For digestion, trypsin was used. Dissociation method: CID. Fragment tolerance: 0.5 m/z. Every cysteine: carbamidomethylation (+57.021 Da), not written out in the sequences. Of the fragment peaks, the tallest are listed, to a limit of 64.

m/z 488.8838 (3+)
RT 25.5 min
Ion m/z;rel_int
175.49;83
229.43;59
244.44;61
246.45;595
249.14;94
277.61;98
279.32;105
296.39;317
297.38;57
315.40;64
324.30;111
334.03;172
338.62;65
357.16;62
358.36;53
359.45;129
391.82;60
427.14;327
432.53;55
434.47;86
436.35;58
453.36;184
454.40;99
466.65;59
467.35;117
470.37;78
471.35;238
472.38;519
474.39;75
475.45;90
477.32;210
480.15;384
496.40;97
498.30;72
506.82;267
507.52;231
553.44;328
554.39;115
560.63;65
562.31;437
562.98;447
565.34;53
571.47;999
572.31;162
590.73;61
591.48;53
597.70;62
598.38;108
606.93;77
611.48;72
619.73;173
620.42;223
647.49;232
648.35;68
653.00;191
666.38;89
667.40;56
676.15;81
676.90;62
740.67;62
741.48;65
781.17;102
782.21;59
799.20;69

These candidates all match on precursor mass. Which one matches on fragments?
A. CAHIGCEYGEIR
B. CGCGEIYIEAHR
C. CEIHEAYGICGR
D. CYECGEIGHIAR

D; CYECGEIGHIAR. The number of matched b and y ions is 4 for A, 3 for B, 5 for C and 16 for D.

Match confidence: firm
Annotated peaks:
  571.47 y10^2+
  246.45 y2
  553.44 y5
  427.14 y8^2+
  296.39 a2
  506.82 y9^2+
  653.00 y11^2+
  453.36 b3
  334.03 y6^2+
  359.45 y3
  554.39 y5 isotope
  324.30 b2
  496.40 y4